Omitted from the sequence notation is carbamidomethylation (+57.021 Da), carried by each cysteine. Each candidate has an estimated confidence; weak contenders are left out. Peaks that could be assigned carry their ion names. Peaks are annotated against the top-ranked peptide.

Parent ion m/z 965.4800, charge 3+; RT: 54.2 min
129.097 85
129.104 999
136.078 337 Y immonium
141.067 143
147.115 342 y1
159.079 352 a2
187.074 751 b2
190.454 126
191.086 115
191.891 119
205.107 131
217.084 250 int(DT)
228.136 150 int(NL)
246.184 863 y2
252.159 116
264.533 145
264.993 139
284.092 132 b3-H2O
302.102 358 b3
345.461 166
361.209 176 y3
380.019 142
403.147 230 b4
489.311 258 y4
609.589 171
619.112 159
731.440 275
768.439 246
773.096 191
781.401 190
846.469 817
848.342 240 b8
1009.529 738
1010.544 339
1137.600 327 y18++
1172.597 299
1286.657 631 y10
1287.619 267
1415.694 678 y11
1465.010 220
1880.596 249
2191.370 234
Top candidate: GEDTSMNLVQKYLEN[Deamidated]YYDLKKDVK (probable, 90%)
PTMs: deamidation on N15; Calculated monoisotopic mass: 2893.4055 Da; Cleavages seen: 11 of 23; From protein: Stromelysin-1 (MMP3, P08254); Location: 26-49; Neutral mass: 2893.418 Da

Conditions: This sample is of Homo sapiens origin. Enzyme used for proteolysis: trypsin. Peptide fragmentation: HCD.